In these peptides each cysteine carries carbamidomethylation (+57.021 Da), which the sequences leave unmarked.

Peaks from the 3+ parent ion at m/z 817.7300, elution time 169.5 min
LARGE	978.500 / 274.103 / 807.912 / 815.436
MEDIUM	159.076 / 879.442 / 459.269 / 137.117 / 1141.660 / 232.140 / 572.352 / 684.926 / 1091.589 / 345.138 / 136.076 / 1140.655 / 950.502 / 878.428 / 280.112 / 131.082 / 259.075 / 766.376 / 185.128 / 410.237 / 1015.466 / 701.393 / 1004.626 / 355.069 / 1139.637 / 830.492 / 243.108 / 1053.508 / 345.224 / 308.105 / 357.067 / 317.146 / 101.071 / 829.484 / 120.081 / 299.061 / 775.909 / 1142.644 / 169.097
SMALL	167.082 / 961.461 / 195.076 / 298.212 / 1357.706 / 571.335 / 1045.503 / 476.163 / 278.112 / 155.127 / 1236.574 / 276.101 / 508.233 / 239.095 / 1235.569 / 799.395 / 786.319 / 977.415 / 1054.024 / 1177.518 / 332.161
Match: SADAPAYQQGQNQLYNELNLGR at M+1 [0.85]; alternatively other [0.15]
Mods: none | Formula: C104H160N32O37 | Calculated mass: 2449.1622 Da | Organism: Homo sapiens | Measured neutral mass: 2450.168 Da (M+1 peak) | Order not fixed by the main ion series: S1-A2, P5-Q13, G21-R22
Ions assigned:
101.071	imm(Q)
131.082	a2
136.076	imm(Y)
159.076	b2
169.097	AP internal
232.140	y2
243.108	QN internal
274.103	b3
278.112	YN internal
317.146	a4
332.161	PAY internal
345.138	b4
345.224	y3
459.269	y4
572.352	y5
701.393	y6
815.436	y7
978.500	y8
1091.589	y9

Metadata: The analysed material came from Homo sapiens. The digesting enzyme was trypsin. Spectra were acquired by HCD fragmentation.